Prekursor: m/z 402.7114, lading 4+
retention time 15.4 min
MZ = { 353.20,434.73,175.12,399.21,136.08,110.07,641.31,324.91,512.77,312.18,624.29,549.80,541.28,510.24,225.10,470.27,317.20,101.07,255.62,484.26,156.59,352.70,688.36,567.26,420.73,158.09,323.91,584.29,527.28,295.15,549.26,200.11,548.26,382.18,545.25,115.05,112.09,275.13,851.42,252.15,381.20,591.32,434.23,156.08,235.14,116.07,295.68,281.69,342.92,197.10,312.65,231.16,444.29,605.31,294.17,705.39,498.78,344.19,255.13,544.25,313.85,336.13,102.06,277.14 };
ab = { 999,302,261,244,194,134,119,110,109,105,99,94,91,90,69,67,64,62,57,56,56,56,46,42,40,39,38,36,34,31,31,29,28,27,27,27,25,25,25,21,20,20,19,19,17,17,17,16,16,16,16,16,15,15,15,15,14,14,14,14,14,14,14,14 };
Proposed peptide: [+304.2071]-REDYVGGQSHR (99%)
Formula: C61[13C]7H107N21[15N]2O22 | Precursor error: +1.8 ppm | Bonds covered: 10 of 10 | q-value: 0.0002
Labelled peaks: 101.07 -> immonium Q, 102.06 -> immonium E, 110.07 -> immonium H, 112.09 -> immonium R-17, 115.05 -> internal-GG, 136.08 -> immonium Y, 156.59 -> y2^2, 158.09 -> y1-17, 175.12 -> y1, 197.10 -> internal-SH-28, 200.11 -> y3^2, 225.10 -> internal-SH, 231.16 -> b1^2, 255.13 -> y4-18^2, 255.62 -> y4-17^2, 294.17 -> y2-18, 295.15 -> y2-17, 295.68 -> b2^2, 312.18 -> y2, 312.65 -> y6-17^2, 344.19 -> b3-18^2, 353.20 -> b3^2, 381.20 -> y3-18, 382.18 -> y3-17, 399.21 -> y3, 434.73 -> b4^2, 484.26 -> b5^2, 510.24 -> y4-17, 512.77 -> b6^2, 541.28 -> b7^2, 567.26 -> y5-17, 584.29 -> y5, 605.31 -> b8^2, 624.29 -> y6-17, 641.31 -> y6, 688.36 -> b3-17, 705.39 -> b3, 851.42 -> b4-17

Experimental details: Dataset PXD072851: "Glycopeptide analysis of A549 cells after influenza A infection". Host proteins cross-linked to influenza A haemagglutinin were knocked down by siRNA in A549 cells, and the effect on the host proteome and on haemagglutinin glycosylation after infection was measured. Full proteome and glycopeptide-enriched samples were TMT-labelled, pooled and pre-fractionated before LC-MS/MS; these runs are full-proteome fractions of one TMT set. The sample: organism: Homo sapiens; influenza A virus; strain: A549; material: cells; fraction: F14. Enzymatic digestion was performed using trypsin. Fragmentation was carried out by HCD.